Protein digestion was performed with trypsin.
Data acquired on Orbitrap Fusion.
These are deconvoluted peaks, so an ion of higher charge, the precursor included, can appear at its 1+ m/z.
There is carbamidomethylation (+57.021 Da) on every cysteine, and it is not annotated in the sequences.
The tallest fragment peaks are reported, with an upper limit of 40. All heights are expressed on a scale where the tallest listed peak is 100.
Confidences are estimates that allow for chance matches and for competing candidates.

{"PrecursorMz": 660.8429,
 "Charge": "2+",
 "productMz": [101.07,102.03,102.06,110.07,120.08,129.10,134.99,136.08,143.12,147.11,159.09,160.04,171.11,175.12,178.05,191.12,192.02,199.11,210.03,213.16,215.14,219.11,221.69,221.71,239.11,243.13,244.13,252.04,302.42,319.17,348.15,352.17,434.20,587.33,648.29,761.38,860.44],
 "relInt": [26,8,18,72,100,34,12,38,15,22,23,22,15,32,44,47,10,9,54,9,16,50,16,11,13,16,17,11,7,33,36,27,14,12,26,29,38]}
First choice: AFEIVLVDDGSR 0.99
Mods: none
Formula: C58H93N15O20
Monoisotopic mass: 1319.6721 Da
Precursor mass error: -0.7 ppm
Bond coverage: 8 of 11
Neutral mass: 1319.671 Da
Residues the ladder does not order: A1-F2, V7-D8, G10-S11
Explained peaks: 175.12 (y(1)) | 319.17 (y(3)) | 434.20 (y(4)) | 648.29 (y(6)) | 761.38 (y(7)) | 860.44 (y(8)) | 219.11 (b(2)) | 348.15 (b(3)) | 191.12 (a(2)) | 213.16 (int IV) | 215.14 (int EI-CO) | 243.13 (int EI) | 102.06 (immonium E) | 120.08 (immonium F)